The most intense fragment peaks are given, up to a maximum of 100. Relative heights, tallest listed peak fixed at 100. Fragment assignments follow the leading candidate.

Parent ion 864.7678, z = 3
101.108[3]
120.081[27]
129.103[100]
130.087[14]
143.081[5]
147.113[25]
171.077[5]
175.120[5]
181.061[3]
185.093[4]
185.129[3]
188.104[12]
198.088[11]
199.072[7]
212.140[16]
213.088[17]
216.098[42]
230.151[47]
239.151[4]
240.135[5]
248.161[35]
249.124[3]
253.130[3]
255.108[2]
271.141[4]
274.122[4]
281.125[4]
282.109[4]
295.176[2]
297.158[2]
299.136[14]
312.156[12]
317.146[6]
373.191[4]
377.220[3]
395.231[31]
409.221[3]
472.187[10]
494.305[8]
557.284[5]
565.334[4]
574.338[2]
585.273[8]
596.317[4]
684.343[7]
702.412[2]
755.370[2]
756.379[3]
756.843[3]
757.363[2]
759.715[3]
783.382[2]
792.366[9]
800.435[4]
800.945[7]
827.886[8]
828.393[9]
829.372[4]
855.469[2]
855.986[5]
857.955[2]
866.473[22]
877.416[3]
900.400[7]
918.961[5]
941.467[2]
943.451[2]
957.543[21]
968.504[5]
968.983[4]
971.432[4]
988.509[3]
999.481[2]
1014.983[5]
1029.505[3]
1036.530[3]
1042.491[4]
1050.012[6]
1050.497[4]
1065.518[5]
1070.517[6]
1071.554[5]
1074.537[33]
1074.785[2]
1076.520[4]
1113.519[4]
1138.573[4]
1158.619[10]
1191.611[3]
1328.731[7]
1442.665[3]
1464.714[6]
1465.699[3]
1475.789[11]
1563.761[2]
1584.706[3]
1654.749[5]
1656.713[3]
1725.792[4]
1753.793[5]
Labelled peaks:
- 147.113: y1 +K
- 248.161: y2 +T
- 395.231: y3 +F
- 494.305: y4 +V
- 565.334: y5 +A
- 1191.611: y11
- 596.317: y11(2+)
- 1464.714: y14 +ASD
- 918.961: y17(2+) +C(cam)LV
- 968.504: y18(2+) +V
- 1074.537: y20(2+) +PD
- 1138.573: y21(2+) +K
- 216.098: b2 +NT
- 317.146: b3 +T
- 756.379: b7
- 1029.505: b9 +C(cam)L
- 943.451: b17(2+)
- 1050.012: b20(2+) +AAA
- 129.103: y1-18
- 130.087: y1-17
- 230.151: y2-18
- 377.220: y3-18
- 1065.518: y20-18(2+)
- 198.088: b2-18
- 199.072: b2-17
- 299.136: b3-18
- 188.104: a2
- 143.081: internal AA
- 185.093: internal PD-28
- 213.088: internal PD
- 249.124: internal FT
- 274.122: internal C(cam)L
- 312.156: internal PDV
- 373.191: internal VC(cam)L
- 472.187: internal PDVC(cam)
- 585.273: internal PDVC(cam)L
- 684.343: internal PDVC(cam)LV
- 101.108: Imm-K
- 120.081: Imm-F
Assignment: NTTKPDVC(cam)LVASDRPC(cam)AAAAVFTK
Probability: 99%
Modified residues: carbamidomethylation on C8 and carbamidomethylation on C16
Formula: C110H182N32O36S2
Calculated mass: 2591.2836 Da
Precursor error: -0.8 ppm
Protein: Arginine biosynthesis bifunctional protein ArgJ, mitochondrial (B9K17.150, A7UWD5)
Location: 70-93
Stretches of unproven order: N1-T2, P5-D6, C8-L9, A11-D13, R14-A17

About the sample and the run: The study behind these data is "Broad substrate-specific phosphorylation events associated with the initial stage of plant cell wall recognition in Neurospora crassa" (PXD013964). Sample: Neurospora crassa. Conditions of this sample: strain: FGSC 2489; genotype: wild type; medium: Vogel's salts, pre-grown on 2% sucrose; treatment: D-xylose; dose: 2 mM; time: 2 minute. Cleaved with trypsin. Instrument | Q Exactive.